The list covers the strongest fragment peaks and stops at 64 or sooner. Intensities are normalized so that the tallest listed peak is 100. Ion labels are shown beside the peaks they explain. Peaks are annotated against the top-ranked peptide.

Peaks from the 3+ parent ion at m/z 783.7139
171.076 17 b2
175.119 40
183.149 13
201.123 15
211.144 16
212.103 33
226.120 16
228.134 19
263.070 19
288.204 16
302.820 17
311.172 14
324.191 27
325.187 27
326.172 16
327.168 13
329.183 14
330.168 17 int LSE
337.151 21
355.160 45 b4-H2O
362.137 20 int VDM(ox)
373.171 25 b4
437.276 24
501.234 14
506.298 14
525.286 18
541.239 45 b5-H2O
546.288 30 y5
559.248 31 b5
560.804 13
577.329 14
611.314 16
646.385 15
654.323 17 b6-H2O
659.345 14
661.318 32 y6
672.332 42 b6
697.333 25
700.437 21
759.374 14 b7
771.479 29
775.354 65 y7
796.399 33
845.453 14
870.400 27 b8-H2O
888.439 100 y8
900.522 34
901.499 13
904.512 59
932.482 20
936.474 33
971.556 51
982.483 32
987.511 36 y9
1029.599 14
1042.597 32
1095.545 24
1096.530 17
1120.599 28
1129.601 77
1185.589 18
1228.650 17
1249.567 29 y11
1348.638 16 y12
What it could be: {"(+26)-SGTTWLSEIVDM(ox)VLNDGNVEK": "85%"}
Mods: an acetaldehyde adduct on the N-terminus and oxidation on M12
Calculated monoisotopic mass: 2348.1206 Da
Precursor error: -0.3 ppm
Share of listed intensity explained: 36%
Bonds covered: 12 of 20
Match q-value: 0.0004
Organism: Mus musculus

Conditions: This sample is of Mus musculus origin. Sample details: strain: C57BL/6; material: jejunum enterocytes. The sample was digested using trypsin. Fragmentation | HCD.